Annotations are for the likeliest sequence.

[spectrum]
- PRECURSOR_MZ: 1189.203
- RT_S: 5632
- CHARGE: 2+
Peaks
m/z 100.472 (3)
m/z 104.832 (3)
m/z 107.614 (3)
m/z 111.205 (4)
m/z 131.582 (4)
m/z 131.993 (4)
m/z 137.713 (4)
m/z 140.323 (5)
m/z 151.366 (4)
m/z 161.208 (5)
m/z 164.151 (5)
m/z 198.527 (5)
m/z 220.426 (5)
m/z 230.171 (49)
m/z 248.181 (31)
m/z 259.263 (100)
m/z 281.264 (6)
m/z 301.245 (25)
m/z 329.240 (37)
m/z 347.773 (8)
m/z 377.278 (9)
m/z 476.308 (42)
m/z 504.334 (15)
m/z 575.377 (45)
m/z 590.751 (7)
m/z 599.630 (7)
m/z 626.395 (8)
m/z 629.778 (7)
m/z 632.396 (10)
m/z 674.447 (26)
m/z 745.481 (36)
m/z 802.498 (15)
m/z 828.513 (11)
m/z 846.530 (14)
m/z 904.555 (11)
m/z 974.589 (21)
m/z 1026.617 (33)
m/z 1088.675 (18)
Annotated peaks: 230.17 (whole tag), 301.25 (a1), 329.24 (b1), 476.31 (b2), 504.33 (y2), 575.38 (b3), 632.40 (y3), 674.45 (b4), 745.48 (b5), 828.51 (b6-H2O), 846.53 (b6), 974.59 (b8), 1026.62 (y7-CH4SO)
Peptide: [+229.1629]-VFVVATGALLSPTM[+15.9949]IQQK[+229.1629]
Assignment confidence: 0.99
Modified residues: a TMT 6/10/11-plex tag on the N-terminus, oxidation on M14 and a TMT 6/10/11-plex tag on K18; Formula: C103[13C]8H187N23[15N]2O29S; Monoisotopic mass: 2376.3856 Da; Cleavages seen: 9 of 17; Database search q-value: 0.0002; Source protein: Stage V sporulation protein AD (spoVAD, P40869); Location: 302-319; Taxon: Bacillus subtilis; Precursor neutral mass: 2376.391 Da; Stretches of unproven order: G7-A8, L9-I15, Q17-K18

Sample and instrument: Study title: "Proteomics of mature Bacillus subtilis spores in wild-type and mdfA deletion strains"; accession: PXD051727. Sampled organism(s): Bacillus subtilis PY79. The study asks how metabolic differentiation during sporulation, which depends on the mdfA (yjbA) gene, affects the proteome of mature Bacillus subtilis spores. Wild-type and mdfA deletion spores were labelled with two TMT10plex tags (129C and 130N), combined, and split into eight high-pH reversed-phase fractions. Sample details: strain: PY79; material: mature spores; extract: high pH reversed-phase peptide fraction; fraction: 8. The proteins had been digested by trypsin. Data acquired on Orbitrap Fusion.